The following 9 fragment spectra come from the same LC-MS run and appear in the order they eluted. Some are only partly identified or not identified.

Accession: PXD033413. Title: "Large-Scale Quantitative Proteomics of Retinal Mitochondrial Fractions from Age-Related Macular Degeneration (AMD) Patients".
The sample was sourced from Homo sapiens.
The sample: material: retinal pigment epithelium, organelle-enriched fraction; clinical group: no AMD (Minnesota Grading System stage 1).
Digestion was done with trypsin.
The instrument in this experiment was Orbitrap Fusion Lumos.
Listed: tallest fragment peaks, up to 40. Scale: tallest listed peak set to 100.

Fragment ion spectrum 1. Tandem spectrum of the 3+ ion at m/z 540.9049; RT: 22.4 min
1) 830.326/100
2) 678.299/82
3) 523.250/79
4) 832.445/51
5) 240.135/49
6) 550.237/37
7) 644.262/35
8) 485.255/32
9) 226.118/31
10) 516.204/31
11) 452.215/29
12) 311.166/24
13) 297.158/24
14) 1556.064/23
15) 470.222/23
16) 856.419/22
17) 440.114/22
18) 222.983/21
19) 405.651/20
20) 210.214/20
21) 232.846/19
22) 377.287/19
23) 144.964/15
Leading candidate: RDEDAGEGIQC(+57.02)SQR (prob. 0.90)
Peak assignments:
1) 830.326/100 b8
2) 678.299/82 y5
3) 523.250/79 ?
4) 832.445/51 ?
5) 240.135/49 ?
6) 550.237/37 y4
7) 644.262/35 b6
8) 485.255/32 ?
9) 226.118/31 ?
10) 516.204/31 b4
11) 452.215/29 ?
12) 311.166/24 ?
13) 297.158/24 ?
14) 1556.064/23 ?
15) 470.222/23 ?
16) 856.419/22 ?
17) 440.114/22 ?
18) 222.983/21 ?
19) 405.651/20 ?
20) 210.214/20 ?
21) 232.846/19 ?
22) 377.287/19 ?
23) 144.964/15 ?

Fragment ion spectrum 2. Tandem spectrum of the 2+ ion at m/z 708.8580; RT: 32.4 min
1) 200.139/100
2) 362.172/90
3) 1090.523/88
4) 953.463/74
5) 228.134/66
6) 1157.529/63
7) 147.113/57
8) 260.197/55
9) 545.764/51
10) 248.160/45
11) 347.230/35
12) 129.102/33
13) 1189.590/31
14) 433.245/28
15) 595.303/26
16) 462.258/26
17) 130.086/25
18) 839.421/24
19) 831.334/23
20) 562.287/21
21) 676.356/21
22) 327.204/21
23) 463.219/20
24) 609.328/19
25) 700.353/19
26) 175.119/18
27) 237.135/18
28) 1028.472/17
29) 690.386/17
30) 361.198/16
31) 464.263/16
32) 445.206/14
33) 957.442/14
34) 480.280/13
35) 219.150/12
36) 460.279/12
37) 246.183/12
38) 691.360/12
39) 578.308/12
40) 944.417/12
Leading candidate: NIVHNYSEAEIK (prob. 0.99)
Peak assignments:
1) 200.139/100 a2
2) 362.172/90 ?
3) 1090.523/88 y9
4) 953.463/74 y8
5) 228.134/66 b2
6) 1157.529/63 b10
7) 147.113/57 y1
8) 260.197/55 y2
9) 545.764/51 y9 2+
10) 248.160/45 ?
11) 347.230/35 ?
12) 129.102/33 y1-H2O
13) 1189.590/31 y10
14) 433.245/28 ?
15) 595.303/26 y10 2+
16) 462.258/26 ?
17) 130.086/25 y1-NH3
18) 839.421/24 y7
19) 831.334/23 ?
20) 562.287/21 ?
21) 676.356/21 y6
22) 327.204/21 b3
23) 463.219/20 ?
24) 609.328/19 ?
25) 700.353/19 p-NH3 2+
26) 175.119/18 ?
27) 237.135/18 internal VH
28) 1028.472/17 ?
29) 690.386/17 ?
30) 361.198/16 ?
31) 464.263/16 b4
32) 445.206/14 ?
33) 957.442/14 b8
34) 480.280/13 ?
35) 219.150/12 ?
36) 460.279/12 y4
37) 246.183/12 ?
38) 691.360/12 ?
39) 578.308/12 b5
40) 944.417/12 ?

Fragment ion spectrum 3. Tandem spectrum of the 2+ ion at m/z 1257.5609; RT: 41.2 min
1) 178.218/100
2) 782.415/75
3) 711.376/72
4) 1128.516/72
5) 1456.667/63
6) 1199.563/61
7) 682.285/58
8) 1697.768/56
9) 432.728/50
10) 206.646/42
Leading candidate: GEAASGSGAELQEQAGC(+57.02)EAPEAAAPR (prob. 0.60); another sequence or form (prob. 0.40)
Peak assignments:
1) 178.218/100 ?
2) 782.415/75 y8
3) 711.376/72 y7
4) 1128.516/72 y11
5) 1456.667/63 y14
6) 1199.563/61 y12
7) 682.285/58 ?
8) 1697.768/56 y16
9) 432.728/50 ?
10) 206.646/42 ?

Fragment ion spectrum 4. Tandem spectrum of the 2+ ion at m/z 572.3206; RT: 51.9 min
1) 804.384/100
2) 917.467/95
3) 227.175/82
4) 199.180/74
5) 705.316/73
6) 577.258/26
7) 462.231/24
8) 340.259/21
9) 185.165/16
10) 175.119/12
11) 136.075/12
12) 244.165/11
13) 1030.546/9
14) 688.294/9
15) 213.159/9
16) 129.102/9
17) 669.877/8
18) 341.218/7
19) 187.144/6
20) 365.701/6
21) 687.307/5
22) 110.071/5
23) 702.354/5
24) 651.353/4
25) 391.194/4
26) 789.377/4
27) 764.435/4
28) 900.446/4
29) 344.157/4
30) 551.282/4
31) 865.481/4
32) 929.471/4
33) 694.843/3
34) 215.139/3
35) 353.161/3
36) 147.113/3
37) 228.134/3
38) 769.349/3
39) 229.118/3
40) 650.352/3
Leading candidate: LLIVQDASER (prob. 0.99)
Peak assignments:
1) 804.384/100 y7
2) 917.467/95 y8
3) 227.175/82 b2
4) 199.180/74 a2
5) 705.316/73 y6
6) 577.258/26 y5
7) 462.231/24 y4
8) 340.259/21 b3
9) 185.165/16 internal IV-CO
10) 175.119/12 y1
11) 136.075/12 ?
12) 244.165/11 ?
13) 1030.546/9 y9
14) 688.294/9 y6-NH3
15) 213.159/9 internal IV
16) 129.102/9 ?
17) 669.877/8 ?
18) 341.218/7 internal IVQ
19) 187.144/6 ?
20) 365.701/6 ?
21) 687.307/5 y6-H2O
22) 110.071/5 ?
23) 702.354/5 ?
24) 651.353/4 ?
25) 391.194/4 y3
26) 789.377/4 ?
27) 764.435/4 ?
28) 900.446/4 y8-NH3
29) 344.157/4 y6-H2O 2+
30) 551.282/4 ?
31) 865.481/4 ?
32) 929.471/4 ?
33) 694.843/3 ?
34) 215.139/3 ?
35) 353.161/3 y6 2+
36) 147.113/3 ?
37) 228.134/3 internal VQ
38) 769.349/3 ?
39) 229.118/3 ?
40) 650.352/3 ?

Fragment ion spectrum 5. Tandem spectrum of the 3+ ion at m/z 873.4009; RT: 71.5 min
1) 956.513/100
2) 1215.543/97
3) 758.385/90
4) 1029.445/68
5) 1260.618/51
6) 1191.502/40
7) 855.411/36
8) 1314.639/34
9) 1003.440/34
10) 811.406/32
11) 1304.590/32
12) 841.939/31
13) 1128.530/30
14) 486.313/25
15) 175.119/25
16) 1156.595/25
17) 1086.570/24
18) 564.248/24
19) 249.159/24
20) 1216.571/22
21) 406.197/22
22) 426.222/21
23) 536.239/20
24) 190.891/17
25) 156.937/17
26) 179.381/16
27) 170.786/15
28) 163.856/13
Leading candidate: YMNGHSDVVMGLVSVNC(+57.02)ESLHNR (prob. 0.90)
Peak assignments:
1) 956.513/100 ?
2) 1215.543/97 y10
3) 758.385/90 ?
4) 1029.445/68 y8
5) 1260.618/51 ?
6) 1191.502/40 b11
7) 855.411/36 ?
8) 1314.639/34 y11
9) 1003.440/34 b9
10) 811.406/32 ?
11) 1304.590/32 b12
12) 841.939/31 ?
13) 1128.530/30 y9
14) 486.313/25 ?
15) 175.119/25 y1
16) 1156.595/25 ?
17) 1086.570/24 ?
18) 564.248/24 ?
19) 249.159/24 ?
20) 1216.571/22 ?
21) 406.197/22 ?
22) 426.222/21 y3
23) 536.239/20 ?
24) 190.891/17 ?
25) 156.937/17 ?
26) 179.381/16 ?
27) 170.786/15 ?
28) 163.856/13 ?

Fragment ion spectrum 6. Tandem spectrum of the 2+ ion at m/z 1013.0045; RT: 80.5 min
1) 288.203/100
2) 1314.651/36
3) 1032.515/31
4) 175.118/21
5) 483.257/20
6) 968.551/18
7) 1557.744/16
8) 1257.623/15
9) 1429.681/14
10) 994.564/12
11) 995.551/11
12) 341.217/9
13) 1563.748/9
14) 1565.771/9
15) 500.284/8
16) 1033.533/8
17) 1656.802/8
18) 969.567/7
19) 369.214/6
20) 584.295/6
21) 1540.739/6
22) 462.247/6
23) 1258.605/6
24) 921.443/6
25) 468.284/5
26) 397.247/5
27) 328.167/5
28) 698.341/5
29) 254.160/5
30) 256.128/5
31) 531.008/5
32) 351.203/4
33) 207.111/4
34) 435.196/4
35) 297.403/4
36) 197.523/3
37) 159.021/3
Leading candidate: APSIVQDGPQPSSGLEGMVR (prob. 0.90)
Peak assignments:
1) 288.203/100 ?
2) 1314.651/36 y13
3) 1032.515/31 y10
4) 175.118/21 y1
5) 483.257/20 ?
6) 968.551/18 ?
7) 1557.744/16 y15
8) 1257.623/15 y12
9) 1429.681/14 y14
10) 994.564/12 ?
11) 995.551/11 ?
12) 341.217/9 a4
13) 1563.748/9 b16
14) 1565.771/9 ?
15) 500.284/8 ?
16) 1033.533/8 ?
17) 1656.802/8 y16
18) 969.567/7 ?
19) 369.214/6 b4
20) 584.295/6 ?
21) 1540.739/6 ?
22) 462.247/6 y4
23) 1258.605/6 ?
24) 921.443/6 ?
25) 468.284/5 b5
26) 397.247/5 internal PSIV
27) 328.167/5 ?
28) 698.341/5 ?
29) 254.160/5 ?
30) 256.128/5 b3
31) 531.008/5 ?
32) 351.203/4 b4-H2O
33) 207.111/4 ?
34) 435.196/4 ?
35) 297.403/4 ?
36) 197.523/3 ?
37) 159.021/3 ?

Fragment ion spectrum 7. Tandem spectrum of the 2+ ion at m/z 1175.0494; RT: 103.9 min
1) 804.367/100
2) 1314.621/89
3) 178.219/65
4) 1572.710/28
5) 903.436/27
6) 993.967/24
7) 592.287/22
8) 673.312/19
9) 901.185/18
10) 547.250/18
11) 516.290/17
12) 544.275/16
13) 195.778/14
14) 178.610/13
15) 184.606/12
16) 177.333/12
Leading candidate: AFGSPFGLEEPQWVPDKEC(+57.02)R (prob. 0.90)
Peak assignments:
1) 804.367/100 y6
2) 1314.621/89 y10
3) 178.219/65 ?
4) 1572.710/28 y12
5) 903.436/27 y7
6) 993.967/24 y16 2+
7) 592.287/22 y4
8) 673.312/19 ?
9) 901.185/18 ?
10) 547.250/18 ?
11) 516.290/17 ?
12) 544.275/16 internal PFGLE
13) 195.778/14 ?
14) 178.610/13 ?
15) 184.606/12 ?
16) 177.333/12 ?

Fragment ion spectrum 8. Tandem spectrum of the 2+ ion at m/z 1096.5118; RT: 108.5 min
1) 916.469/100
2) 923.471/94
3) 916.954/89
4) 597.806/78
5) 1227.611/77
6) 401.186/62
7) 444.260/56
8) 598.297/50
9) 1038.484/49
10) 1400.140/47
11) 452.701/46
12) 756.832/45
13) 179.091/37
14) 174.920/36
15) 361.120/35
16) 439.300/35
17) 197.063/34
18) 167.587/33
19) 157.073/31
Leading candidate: MNDFYIVDRDAFFNPATR (prob. 0.90)
Peak assignments:
1) 916.469/100 y15 2+
2) 923.471/94 y8
3) 916.954/89 ?
4) 597.806/78 y10 2+
5) 1227.611/77 ?
6) 401.186/62 ?
7) 444.260/56 y4
8) 598.297/50 ?
9) 1038.484/49 y9
10) 1400.140/47 ?
11) 452.701/46 ?
12) 756.832/45 ?
13) 179.091/37 ?
14) 174.920/36 ?
15) 361.120/35 b3
16) 439.300/35 ?
17) 197.063/34 ?
18) 167.587/33 ?
19) 157.073/31 ?

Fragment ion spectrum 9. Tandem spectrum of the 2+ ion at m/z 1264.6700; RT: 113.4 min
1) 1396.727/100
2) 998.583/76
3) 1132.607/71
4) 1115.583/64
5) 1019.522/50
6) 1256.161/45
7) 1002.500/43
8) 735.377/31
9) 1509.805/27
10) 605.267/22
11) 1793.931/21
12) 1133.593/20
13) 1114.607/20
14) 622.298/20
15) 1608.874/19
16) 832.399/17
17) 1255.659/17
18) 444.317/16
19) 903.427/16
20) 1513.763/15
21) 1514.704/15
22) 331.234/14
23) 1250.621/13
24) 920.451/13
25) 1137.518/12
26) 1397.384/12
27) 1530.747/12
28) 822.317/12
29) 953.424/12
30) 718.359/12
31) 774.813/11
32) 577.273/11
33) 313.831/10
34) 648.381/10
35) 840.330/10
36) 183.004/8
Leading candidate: QAAVDHINAVIPEGDPENTLLALK (prob. 0.90)
Peak assignments:
1) 1396.727/100 y13
2) 998.583/76 y9
3) 1132.607/71 b11
4) 1115.583/64 b11-NH3
5) 1019.522/50 b10
6) 1256.161/45 p-NH3 2+
7) 1002.500/43 b10-NH3
8) 735.377/31 b7
9) 1509.805/27 y14
10) 605.267/22 b6-NH3
11) 1793.931/21 ?
12) 1133.593/20 ?
13) 1114.607/20 b11-H2O
14) 622.298/20 b6
15) 1608.874/19 y15
16) 832.399/17 b8-NH3
17) 1255.659/17 p-H2O 2+
18) 444.317/16 y4
19) 903.427/16 b9-NH3
20) 1513.763/15 ?
21) 1514.704/15 ?
22) 331.234/14 y3
23) 1250.621/13 ?
24) 920.451/13 b9
25) 1137.518/12 ?
26) 1397.384/12 ?
27) 1530.747/12 b15
28) 822.317/12 ?
29) 953.424/12 ?
30) 718.359/12 b7-NH3
31) 774.813/11 ?
32) 577.273/11 ?
33) 313.831/10 ?
34) 648.381/10 ?
35) 840.330/10 ?
36) 183.004/8 ?